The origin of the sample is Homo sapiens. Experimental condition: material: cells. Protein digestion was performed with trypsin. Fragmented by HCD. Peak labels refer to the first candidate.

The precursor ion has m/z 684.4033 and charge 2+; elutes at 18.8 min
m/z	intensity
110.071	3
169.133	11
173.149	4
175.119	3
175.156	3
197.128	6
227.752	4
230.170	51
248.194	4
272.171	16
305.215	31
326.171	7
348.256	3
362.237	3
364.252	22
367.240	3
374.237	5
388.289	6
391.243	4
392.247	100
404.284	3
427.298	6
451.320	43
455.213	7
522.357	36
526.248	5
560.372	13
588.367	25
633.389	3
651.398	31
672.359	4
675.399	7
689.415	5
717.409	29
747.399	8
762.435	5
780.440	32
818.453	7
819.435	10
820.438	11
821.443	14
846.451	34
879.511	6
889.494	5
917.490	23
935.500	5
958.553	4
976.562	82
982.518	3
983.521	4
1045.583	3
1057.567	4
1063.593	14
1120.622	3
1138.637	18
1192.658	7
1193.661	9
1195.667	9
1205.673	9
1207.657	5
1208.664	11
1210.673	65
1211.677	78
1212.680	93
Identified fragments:
y1 451.32
y2 522.36
y3 651.40
y4 780.44
y5 879.51
y6 976.56
b1 392.25
b3 588.37
b4 717.41
b5 846.45
b6 917.49
y3-H2O 633.39
y4-H2O 762.44
y6-H2O 958.55
a1 364.25
a3 560.37
a4 689.42
a5 818.45
a6 889.49
precursor-H2O(2+) 675.40
int PV-CO 169.13
int PV 197.13
int PVE 326.17
int PVEE 455.21
int PVEEA 526.25
intact tag 305.22
Possible sequences:
- [TMTpro]-SPVEEAK[TMTpro]	99%
Calculated monoisotopic mass: 1366.7953 Da
Share of listed intensity explained: 53%
Protein's organism: Homo sapiens
Order taken from the database: none